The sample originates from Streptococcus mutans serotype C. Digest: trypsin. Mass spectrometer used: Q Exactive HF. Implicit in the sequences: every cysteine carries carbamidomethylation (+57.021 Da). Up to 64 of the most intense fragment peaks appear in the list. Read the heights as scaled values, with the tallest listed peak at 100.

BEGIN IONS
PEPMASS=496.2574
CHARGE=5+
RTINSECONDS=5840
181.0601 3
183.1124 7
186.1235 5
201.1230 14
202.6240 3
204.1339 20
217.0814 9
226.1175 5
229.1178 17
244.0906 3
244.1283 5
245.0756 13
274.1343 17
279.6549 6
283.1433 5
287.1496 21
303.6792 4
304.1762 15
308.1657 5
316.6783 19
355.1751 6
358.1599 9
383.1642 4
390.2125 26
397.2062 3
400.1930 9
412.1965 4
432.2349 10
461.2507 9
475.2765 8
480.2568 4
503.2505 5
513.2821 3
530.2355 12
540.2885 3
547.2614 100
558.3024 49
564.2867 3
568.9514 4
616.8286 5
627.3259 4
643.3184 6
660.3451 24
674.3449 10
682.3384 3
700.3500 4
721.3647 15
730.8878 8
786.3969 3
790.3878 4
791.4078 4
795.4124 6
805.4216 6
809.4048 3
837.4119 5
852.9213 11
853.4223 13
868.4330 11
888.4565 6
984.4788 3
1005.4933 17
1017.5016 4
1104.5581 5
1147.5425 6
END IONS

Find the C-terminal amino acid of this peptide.
K, that is, lysine.

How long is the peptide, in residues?
Residue count: 20.

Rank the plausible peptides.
{"FRQDILDEIDKVHFYPAWGK": "99%"}

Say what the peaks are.
547.26  b4
558.30  y5
390.21  y3
660.35  b5
287.15  b2-NH3
204.13  y2
274.13  b4^2
1005.49  y8
229.12  internal DI
721.36  y6
304.18  b2
201.12  internal DI-CO
853.42  y14^2+i
245.08  internal DE
530.24  b4-NH3
868.43  y7
852.92  y14^2
674.34  y11^2
432.23  b3
400.19  internal RQD
461.25  y4
217.08  internal DE-CO
358.16  internal LDE
730.89  y12^2
795.41  y13^2
888.46  b7
355.18  internal PAW
805.42  b13^2
643.32  b5-NH3
279.65  y5^2
616.83  y10^2
244.13  internal DK
186.12  y2-H2O
503.25  y8^2
1104.56  y9
412.20  internal PAWG
480.26  internal DKVH
1017.50  b8
568.95  y14^3
786.40  y13-H2O^2
244.09  internal QD

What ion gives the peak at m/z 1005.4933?
m/z 1005.4933 is labelled y8, which refers to the last 8 residues (HFYPAWGK), charge 1+.

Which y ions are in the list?
y2, y3, y4, y5, y6, y7, y8, y9, y10, y11, y12, y13 and y14.